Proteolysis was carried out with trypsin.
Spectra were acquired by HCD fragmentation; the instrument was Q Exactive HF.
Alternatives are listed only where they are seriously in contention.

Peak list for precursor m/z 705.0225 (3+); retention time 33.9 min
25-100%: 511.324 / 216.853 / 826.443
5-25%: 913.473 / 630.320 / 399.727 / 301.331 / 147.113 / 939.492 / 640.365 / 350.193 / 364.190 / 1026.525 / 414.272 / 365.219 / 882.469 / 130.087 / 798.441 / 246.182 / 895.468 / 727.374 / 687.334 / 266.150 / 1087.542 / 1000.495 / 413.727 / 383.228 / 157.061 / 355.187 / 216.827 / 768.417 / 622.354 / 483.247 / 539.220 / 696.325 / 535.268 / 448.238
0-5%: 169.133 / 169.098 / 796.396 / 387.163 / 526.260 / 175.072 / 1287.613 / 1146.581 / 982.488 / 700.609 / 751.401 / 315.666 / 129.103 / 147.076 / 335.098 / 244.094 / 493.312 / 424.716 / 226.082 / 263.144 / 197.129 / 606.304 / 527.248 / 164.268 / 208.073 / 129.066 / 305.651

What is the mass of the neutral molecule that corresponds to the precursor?
That works out to 2112.046 Da: (m/z − 1.00728) × 3.

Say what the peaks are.
m/z 511.324: y5
m/z 826.443: b8
m/z 913.473: b9
m/z 630.320: b6
m/z 147.113: y1
m/z 939.492: y9
m/z 640.365: y6
m/z 364.190: b7++
m/z 1026.525: y10
m/z 414.272: y4
m/z 365.219: internal PPAV
m/z 882.469: y8
m/z 130.087: y1-NH3
m/z 246.182: y2
m/z 895.468: b9-H2O
m/z 727.374: b7
m/z 266.150: internal PPA
m/z 1087.542: b11
m/z 1000.495: b10
m/z 413.727: b8++
m/z 157.061: internal SS-H2O
m/z 355.187: b7-H2O++
m/z 768.417: y7
m/z 622.354: y6-H2O
m/z 535.268: b11-H2O++
m/z 448.238: b9-H2O++
m/z 169.133: internal PV-CO
m/z 169.098: b2-H2O
m/z 387.163: internal SGNQ
m/z 526.260: b5-NH3
m/z 175.072: internal SS
m/z 1287.613: y13
m/z 982.488: b10-H2O
m/z 751.401: y7-NH3
m/z 315.666: b6++
m/z 129.103: y1-H2O
m/z 147.076: internal SS-CO
m/z 263.144: b5-H2O++
m/z 197.129: internal PV

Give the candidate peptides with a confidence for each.
VSARESPVSSSSGNQEPPAVK (very high, 99%)

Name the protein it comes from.
DmX-like protein 1 (Dmxl1, Q6PNC0), residues 2387 to 2407.

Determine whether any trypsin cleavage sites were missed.
1, namely after R4.

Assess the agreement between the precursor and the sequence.
The calculated m/z is 705.0222, so the error is +0.4 ppm.